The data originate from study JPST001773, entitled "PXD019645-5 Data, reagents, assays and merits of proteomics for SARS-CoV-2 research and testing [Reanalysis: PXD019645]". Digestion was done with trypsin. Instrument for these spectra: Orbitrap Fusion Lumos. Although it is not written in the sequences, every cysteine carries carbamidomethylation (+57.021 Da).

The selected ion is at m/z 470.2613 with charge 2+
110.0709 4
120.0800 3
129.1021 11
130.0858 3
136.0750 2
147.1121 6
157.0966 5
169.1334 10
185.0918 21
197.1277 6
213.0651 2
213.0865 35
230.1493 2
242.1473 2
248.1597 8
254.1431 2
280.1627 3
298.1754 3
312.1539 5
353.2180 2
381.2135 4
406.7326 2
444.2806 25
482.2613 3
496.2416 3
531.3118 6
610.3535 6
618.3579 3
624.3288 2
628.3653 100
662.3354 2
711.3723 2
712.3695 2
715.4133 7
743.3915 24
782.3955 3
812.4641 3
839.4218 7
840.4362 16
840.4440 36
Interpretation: VPDPSPVTK
How sure: high
Close rivals: none in contention
Molecular formula: C42H70N10O14; Monoisotopic mass: 938.5073 Da; Bond coverage: 7 of 8; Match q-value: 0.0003; Measured neutral mass: 938.508 Da; Residues whose order the peaks leave open: P6-V7
Explained peaks:
129.1021,y1-H2O
130.0858,y1-NH3
147.1121,y1
157.0966,internal PS-CO
169.1334,a2
185.0918,internal PS
197.1277,b2
213.0865,internal PD
230.1493,y2-H2O
248.1597,y2
280.1627,internal PVT-H2O
298.1754,internal PVT
312.1539,b3
381.2135,internal PSPV
444.2806,y4
482.2613,internal PSPVT
496.2416,b5
531.3118,y5
610.3535,y6-H2O
628.3653,y6
743.3915,y7
840.4440,y8